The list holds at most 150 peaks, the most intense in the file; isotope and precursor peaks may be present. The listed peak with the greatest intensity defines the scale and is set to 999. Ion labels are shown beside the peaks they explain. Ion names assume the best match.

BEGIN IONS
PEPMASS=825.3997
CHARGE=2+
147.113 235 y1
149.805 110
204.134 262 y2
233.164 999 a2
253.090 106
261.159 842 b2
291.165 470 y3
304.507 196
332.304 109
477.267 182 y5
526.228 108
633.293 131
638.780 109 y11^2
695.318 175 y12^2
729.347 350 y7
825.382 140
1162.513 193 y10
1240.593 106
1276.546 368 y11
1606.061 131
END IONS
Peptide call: IFINNEW(+3.99)HDSVSGK (prob. 0.85)
Modified residues: oxidation to kynurenine on W7; Theoretical neutral mass: 1648.7845 Da; Error: +0.2 ppm; Explained intensity: 79%; Source protein: Aldehyde dehydrogenase 1A1 (ALDH1A1, P00352); Protein positions: 23-36

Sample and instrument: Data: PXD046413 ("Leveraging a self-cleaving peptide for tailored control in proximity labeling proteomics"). The sample was taken from Homo sapiens. Sample conditions: material: cells; extract: streptavidin pull-down of biotinylated proteins. The protein sample was treated with trypsin for digestion. Instrument | Q Exactive HF. Where isotope peaks gave a fragment's charge, it was converted to its singly charged m/z.